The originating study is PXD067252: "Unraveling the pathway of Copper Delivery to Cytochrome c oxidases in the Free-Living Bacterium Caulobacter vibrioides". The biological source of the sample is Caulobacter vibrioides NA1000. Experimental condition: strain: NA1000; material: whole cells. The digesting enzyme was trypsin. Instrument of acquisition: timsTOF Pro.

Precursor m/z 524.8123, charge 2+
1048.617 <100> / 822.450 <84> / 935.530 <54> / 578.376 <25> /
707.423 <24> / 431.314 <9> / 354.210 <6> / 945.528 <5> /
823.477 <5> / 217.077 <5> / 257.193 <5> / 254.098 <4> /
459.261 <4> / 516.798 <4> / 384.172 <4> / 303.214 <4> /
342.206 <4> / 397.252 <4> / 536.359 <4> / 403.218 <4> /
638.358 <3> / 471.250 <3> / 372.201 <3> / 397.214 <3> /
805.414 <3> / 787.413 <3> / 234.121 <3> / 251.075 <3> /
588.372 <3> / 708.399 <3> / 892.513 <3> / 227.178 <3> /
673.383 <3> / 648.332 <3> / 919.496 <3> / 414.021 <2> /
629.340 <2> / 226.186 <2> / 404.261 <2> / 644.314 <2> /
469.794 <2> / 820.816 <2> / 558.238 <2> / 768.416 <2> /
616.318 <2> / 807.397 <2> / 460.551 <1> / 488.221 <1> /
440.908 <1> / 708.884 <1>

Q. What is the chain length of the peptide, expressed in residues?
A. Its length is 8 residues.

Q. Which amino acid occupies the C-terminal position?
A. Arginine [R].

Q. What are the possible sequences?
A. LLDEFKKR
Reliability: 0.99
Runners-up: none in contention

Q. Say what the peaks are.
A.
b2 227.178
y2 303.214
b3 342.206
y5 2+ 354.210
y6-NH3 2+ 403.218
y3 431.314
y7-H2O 2+ 459.261
b4 471.250
y4 578.376
y5 707.423
y6-NH3 805.414
y6 822.450
y7 935.530
p 1048.617

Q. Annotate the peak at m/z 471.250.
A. It is b4 at m/z 471.250: the first 4 residues (LLDE), charge 1+.

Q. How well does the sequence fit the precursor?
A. Calculated m/z 524.8111 implies an error of +2.3 ppm.

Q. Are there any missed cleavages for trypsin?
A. Yes, 2; the enzyme did not cut after K6 and K7.